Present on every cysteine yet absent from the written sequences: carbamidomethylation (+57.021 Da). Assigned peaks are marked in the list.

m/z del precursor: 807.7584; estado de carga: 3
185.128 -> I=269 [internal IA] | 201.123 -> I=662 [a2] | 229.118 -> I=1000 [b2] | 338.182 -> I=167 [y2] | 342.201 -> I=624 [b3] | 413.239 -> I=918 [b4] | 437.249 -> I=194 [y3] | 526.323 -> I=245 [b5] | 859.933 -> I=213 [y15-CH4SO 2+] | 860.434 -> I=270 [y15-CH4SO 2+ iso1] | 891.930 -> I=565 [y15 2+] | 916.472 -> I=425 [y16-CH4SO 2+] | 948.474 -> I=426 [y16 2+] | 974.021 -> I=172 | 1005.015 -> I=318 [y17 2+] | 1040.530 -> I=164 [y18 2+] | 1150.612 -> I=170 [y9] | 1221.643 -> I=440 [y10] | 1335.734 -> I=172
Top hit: DIIAILGM(+15.99)DELAEEDKLVVYR [90%]
Elemental formula: C107H177N25O36S; Explained intensity: 95%; Cleavages seen: 9 of 20

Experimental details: Sample details: material: biological traces on historical clothing; extract: SDS-PAGE single band, trypsin digest. Protein digestion was performed with trypsin. Tandem mass spectra were obtained on Orbitrap Astral.